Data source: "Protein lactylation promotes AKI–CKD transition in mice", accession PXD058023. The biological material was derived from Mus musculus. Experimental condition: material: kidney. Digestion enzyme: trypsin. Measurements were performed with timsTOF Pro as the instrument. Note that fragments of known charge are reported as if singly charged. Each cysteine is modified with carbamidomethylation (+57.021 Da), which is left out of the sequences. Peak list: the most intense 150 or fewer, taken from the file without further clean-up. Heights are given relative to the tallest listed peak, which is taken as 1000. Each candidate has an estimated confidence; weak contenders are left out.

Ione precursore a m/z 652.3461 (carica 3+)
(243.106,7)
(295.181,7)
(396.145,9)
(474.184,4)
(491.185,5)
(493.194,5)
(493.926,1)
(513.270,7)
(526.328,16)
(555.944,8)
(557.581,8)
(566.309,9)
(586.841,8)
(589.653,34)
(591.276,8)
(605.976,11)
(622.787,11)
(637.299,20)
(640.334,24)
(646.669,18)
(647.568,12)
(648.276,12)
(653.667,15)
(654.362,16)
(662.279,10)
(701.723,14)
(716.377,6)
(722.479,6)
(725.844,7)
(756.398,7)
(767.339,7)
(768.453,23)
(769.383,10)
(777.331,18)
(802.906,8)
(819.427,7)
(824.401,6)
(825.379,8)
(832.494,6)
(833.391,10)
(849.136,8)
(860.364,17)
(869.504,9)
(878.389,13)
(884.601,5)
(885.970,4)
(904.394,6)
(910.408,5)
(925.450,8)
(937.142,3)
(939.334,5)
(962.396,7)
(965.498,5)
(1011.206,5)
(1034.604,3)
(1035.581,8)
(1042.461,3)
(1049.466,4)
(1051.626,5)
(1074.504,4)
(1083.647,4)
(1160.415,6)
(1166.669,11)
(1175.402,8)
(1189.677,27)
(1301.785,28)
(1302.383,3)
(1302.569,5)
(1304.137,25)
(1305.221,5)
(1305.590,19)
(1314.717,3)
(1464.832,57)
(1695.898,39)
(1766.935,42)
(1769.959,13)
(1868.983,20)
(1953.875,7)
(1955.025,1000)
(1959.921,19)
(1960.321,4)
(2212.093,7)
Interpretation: STACAYLHPVLSRPNLR (0.80)
What each peak is:
- 491.185: b5
- 526.328: y9++
- 589.653: y15+++
- 646.669: precursor-NH3+++
- 767.339: b7
- 768.453: y13++
- 904.394: b8
- 1034.604: y9-NH3
- 1051.626: y9
- 1301.785: y11
- 1464.832: y12
- 1695.898: y14
- 1766.935: y15
- 1955.025: precursor